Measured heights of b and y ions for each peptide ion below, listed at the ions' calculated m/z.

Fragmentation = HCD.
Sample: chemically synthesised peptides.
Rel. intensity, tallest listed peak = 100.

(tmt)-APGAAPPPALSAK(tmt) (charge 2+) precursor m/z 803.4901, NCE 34
301.207 100 b1
376.276 17 y1
398.260 2 b2
408.263 5 y6^2+
447.313 10 y2
455.282 6 b3
456.789 24 y7^2+
505.316 52 y8^2+
526.319 40 b4
534.345 18 y3
540.834 1 y9^2+
597.356 87 b5
647.429 9 y4
653.390 22 y12^2+
694.409 8 b6
718.466 3 y5
815.519 20 y6
912.572 34 y7
959.551 2 b9
1009.624 95 y8
1072.635 2 b10
1080.661 10 y9
1151.699 2 y10
1159.667 2 b11
1208.720 2 y11
1230.704 1 b12
1305.773 33 y12

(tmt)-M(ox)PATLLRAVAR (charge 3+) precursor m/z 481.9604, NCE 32
175.119 58 y1
345.224 8 y3
377.206 25 b1
399.769 8 y7^2+
416.262 42 y4
534.338 100 y10^2+
599.863 8 b9^2+
635.381 25 b10^2+
646.343 17 b4
759.427 17 b5

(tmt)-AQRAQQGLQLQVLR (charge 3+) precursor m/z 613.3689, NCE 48
175.119 100 y1
288.203 14 y2
293.187 12 b3^2+
301.207 38 b1
314.711 3 y5^2+
328.706 3 b4^2+
378.740 7 y6^2+
387.271 12 y3
392.735 9 b5^2+
429.266 30 b2
456.764 11 b6^2+
485.275 54 b7^2+
515.330 15 y4
527.822 45 y9^2+
541.817 45 b8^2+
585.367 3 b3
591.851 29 y10^2+
605.846 61 b9^2+
628.414 16 y5
656.404 8 b4
662.388 6 b10^2+
726.418 5 b11^2+
756.473 12 y6
769.450 1 y13^2+
784.463 4 b5
869.557 4 y7
912.521 2 b6
926.578 13 y8
969.543 4 b7
1054.637 12 y9
1082.627 6 b8
1182.695 6 y10
1210.685 2 b9
1253.732 4 y11

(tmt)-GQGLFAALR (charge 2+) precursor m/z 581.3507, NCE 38
175.119 100 y1
287.192 15 b1
288.203 7 y2
359.240 4 y3
415.250 12 b2
430.277 6 y4
438.259 1 y8^2+
472.272 18 b3
577.346 8 y5
585.356 55 b4
690.430 2 y6
732.424 37 b5
747.451 10 y7
803.461 38 b6
874.498 38 b7
875.510 27 y8
987.582 13 b8

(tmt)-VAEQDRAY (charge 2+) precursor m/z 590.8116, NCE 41
182.081 46 y1
253.118 12 y2
329.239 62 b1
400.276 60 b2
409.219 89 y3
464.756 38 b6^2+
524.246 11 y4
529.318 95 b3
652.305 42 y5
657.377 32 b4
772.404 100 b5
781.348 15 y6
852.385 75 y7

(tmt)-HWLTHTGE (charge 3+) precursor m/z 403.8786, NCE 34
148.060 19 y1
184.118 19 b1^2+
205.082 17 y2
277.158 18 b2^2+
306.130 5 y3
333.700 5 b3^2+
367.229 100 b1
384.224 3 b4^2+
443.188 8 y4
452.753 4 b5^2+
531.788 2 b7^2+
544.236 6 y5
553.308 16 b2
657.320 4 y6
666.393 10 b3
767.440 10 b4

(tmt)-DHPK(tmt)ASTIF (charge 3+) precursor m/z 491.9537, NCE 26
166.086 22 y1
241.632 4 b2^2+
279.170 10 y2
345.197 7 b1
468.787 20 b4^2+
482.256 30 b2
496.803 8 y7^2+
504.306 17 b5^2+
547.822 19 b6^2+
598.345 100 b7^2+
654.887 42 b8^2+
992.598 4 y7

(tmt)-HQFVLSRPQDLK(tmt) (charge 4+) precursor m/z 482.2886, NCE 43
184.118 13 b1^2+
248.147 40 b2^2+
321.682 7 b3^2+
367.229 100 b1
376.276 34 y1
415.253 8 y5^2+
489.360 33 y2
493.303 4 y6^2+
495.288 62 b2
536.819 25 y7^2+
593.361 55 y8^2+
604.387 13 y3
642.356 12 b3
642.896 25 y9^2+
716.430 7 y10^2+
732.445 4 y4
741.424 3 b4
829.498 21 y5

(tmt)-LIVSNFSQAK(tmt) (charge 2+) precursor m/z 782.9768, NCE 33
343.254 100 b1
376.276 42 y1
447.313 34 y2
456.338 93 b2
555.311 2 y8^2+
555.407 53 b3
575.371 17 y3
642.439 21 b4
662.403 31 y4
756.482 24 b5
809.472 27 y5
903.550 24 b6
923.515 23 y6
990.582 13 b7
1010.547 65 y7
1109.615 64 y8
1118.641 15 b8
1189.678 14 b9
1222.699 45 y9

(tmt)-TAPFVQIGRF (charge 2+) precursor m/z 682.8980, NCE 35
166.086 7 y1
322.187 3 y2
331.218 81 b1
379.209 9 y3
402.255 96 b2
482.274 4 y8^2+
492.293 10 y4
600.359 48 b9^2+
620.352 10 y5
646.376 76 b4
719.420 10 y6
745.445 53 b5
866.488 9 y7
873.503 56 b6
963.541 100 y8
986.587 10 b7
1034.578 49 y9

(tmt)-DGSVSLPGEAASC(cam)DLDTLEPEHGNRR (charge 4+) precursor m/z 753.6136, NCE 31
175.119 3 y1
320.175 3 y5^2+
433.223 8 y7^2+
489.251 8 b3
497.744 1 y8^2+
554.286 1 y9^2+
571.265 1 y14^3+
588.319 14 b4
600.276 1 y15^3+
604.810 18 y10^2+
639.343 3 y5
662.324 5 y11^2+
675.351 61 b5
718.866 15 y12^2+
742.006 100 y20^3+
776.379 10 y13^2+
779.701 3 y21^3+
788.435 90 b6
856.394 18 y14^2+
865.439 5 y7
899.910 51 y15^2+
935.429 48 y16^2+
942.509 3 b8
970.948 37 y17^2+
1035.469 13 y18^2+
1063.980 36 y19^2+
1071.552 3 b9
1112.506 87 y20^2+
1142.589 2 b10
1208.613 4 y10
1213.626 1 b11

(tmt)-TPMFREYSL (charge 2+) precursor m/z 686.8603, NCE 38
132.102 12 y1
219.134 25 y2
331.218 100 b1
382.197 3 y3
431.744 25 b5^2+
496.265 14 b6^2+
521.755 3 y8^2+
559.311 54 b3
577.797 9 b7^2+
621.313 19 b8^2+
667.341 3 y5
706.380 22 b4
814.409 8 y6
945.450 5 y7
1042.503 90 y8